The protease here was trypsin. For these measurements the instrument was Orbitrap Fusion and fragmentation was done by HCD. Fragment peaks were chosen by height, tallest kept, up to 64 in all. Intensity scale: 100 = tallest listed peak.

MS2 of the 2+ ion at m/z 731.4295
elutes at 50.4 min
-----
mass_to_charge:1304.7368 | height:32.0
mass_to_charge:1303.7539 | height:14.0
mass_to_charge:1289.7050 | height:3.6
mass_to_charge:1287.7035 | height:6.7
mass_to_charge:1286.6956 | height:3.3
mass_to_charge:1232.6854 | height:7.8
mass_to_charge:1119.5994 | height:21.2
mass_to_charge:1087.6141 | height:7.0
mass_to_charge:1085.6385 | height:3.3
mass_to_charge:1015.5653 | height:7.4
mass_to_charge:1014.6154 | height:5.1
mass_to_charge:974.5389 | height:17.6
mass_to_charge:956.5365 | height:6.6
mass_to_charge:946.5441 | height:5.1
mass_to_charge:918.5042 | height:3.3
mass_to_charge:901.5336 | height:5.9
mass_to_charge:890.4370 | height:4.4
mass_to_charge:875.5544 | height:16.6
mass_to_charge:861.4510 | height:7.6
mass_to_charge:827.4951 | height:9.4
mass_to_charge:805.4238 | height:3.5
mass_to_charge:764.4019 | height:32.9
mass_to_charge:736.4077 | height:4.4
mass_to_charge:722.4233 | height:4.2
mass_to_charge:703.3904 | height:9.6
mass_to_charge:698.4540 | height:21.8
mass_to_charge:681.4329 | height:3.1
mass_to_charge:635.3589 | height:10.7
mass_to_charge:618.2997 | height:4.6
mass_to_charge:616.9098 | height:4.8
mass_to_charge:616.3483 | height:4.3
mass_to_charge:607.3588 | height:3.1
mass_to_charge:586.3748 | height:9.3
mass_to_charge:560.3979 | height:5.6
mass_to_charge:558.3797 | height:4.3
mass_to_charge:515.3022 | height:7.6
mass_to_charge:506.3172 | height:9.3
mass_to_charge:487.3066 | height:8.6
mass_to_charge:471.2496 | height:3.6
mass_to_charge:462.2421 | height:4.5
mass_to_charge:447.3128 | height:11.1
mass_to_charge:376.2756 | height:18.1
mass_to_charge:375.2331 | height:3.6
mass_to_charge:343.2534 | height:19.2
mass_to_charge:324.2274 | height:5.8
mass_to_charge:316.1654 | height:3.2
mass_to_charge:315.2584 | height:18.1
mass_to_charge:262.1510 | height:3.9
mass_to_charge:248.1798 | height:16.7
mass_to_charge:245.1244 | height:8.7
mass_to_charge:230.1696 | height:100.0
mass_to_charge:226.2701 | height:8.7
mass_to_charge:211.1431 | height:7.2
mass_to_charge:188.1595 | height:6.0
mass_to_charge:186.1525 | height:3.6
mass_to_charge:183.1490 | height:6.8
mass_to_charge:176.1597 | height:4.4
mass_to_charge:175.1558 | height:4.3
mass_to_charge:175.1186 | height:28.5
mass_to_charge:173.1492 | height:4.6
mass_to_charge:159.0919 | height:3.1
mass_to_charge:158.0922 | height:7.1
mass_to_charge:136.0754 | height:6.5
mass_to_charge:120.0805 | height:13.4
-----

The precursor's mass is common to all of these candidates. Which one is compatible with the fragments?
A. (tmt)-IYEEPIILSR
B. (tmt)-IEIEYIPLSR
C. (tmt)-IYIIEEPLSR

The answer is A, (tmt)-IYEEPIILSR. b and y ions with a match: 14 for A, 6 for B and 8 for C.

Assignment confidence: confident
Fragment annotation: 175.1186 is y1; 262.1510 is y2; 375.2331 is y3; 698.4540 is y6; 827.4951 is y7; 956.5365 is y8; 1119.5994 is y9; 343.2534 is b1; 506.3172 is b2; 635.3589 is b3; 764.4019 is b4; 861.4510 is b5; 974.5389 is b6; 1087.6141 is b7; 158.0922 is y1-17; 245.1244 is y2-17; 681.4329 is y6-17; 315.2584 is a1; 607.3588 is a3; 736.4077 is a4; 946.5441 is a6; 722.4233 is precursor-18^2; 324.2274 is int. PII; 136.0754 is immonium Y; 230.1696 is cleaved tag